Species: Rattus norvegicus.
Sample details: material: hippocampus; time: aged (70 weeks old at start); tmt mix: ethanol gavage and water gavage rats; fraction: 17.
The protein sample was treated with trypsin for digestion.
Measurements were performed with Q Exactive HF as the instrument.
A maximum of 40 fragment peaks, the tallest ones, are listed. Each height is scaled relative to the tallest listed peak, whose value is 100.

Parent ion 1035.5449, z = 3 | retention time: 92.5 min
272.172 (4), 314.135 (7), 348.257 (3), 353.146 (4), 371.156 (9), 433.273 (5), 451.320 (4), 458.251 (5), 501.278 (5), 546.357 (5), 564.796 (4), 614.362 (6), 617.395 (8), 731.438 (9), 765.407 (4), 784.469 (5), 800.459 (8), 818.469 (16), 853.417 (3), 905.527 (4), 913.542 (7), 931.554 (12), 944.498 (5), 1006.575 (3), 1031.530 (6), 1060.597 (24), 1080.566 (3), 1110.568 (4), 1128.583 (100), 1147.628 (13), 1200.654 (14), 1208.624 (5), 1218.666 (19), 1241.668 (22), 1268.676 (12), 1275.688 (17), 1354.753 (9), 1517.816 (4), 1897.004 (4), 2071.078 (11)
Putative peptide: (tmtpro)-TSQGSPAFQPPEIANGLDTFSGFK(tmtpro)
P(correct): 90%
Close rivals: nothing close
Elemental formula: C128[13C]14H216N30[15N]4O43
Matched intensity: 17%
Bond coverage: 6 of 23
Protein's organism: Rattus norvegicus
Residues the ladder does not order: T1-S5, P6-F8, P10-N15, L17-F23
Fragment assignments:
272.172 4 none
314.135 7 none
348.257 3 none
353.146 4 none
371.156 9 none
433.273 5 none
451.320 4 y1
458.251 5 none
501.278 5 none
546.357 5 none
564.796 4 none
614.362 6 none
617.395 8 none
731.438 9 none
765.407 4 b5
784.469 5 none
800.459 8 none
818.469 16 none
853.417 3 none
905.527 4 none
913.542 7 none
931.554 12 none
944.498 5 none
1006.575 3 none
1031.530 6 none
1060.597 24 none
1080.566 3 b8
1110.568 4 none
1128.583 100 none
1147.628 13 none
1200.654 14 y8-H2O
1208.624 5 b9
1218.666 19 y8
1241.668 22 none
1268.676 12 none
1275.688 17 y9
1354.753 9 none
1517.816 4 none
1897.004 4 y15
2071.078 11 none